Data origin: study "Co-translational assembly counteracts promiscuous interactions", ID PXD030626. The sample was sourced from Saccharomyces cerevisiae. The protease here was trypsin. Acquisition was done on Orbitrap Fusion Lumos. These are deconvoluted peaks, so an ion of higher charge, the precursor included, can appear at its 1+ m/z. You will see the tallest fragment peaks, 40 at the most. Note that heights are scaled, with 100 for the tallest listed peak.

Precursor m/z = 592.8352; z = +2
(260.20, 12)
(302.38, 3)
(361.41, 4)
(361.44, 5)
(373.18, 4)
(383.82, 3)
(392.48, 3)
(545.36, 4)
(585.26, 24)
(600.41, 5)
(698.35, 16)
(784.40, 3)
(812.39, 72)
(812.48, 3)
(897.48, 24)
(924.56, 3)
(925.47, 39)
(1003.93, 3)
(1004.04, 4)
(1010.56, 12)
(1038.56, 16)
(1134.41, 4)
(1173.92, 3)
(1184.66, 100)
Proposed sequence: RSEPDLNILK
Assignment confidence: secure, 99%
Other contenders: none found
Formula: C51H89N15O17 | Monoisotopic mass: 1183.6561 Da | Explained intensity: 88% | Cleavages seen: 6 of 9 | Measured neutral mass: 1183.656 Da
Labelled peaks: 260.20 [y2] | 373.18 [b3] | 585.26 [b5] | 600.41 [y5] | 698.35 [b6] | 784.40 [a7] | 812.39 [b7] | 897.48 [a8] | 925.47 [b8] | 1010.56 [a9] | 1038.56 [b9] | 1184.66 [parent]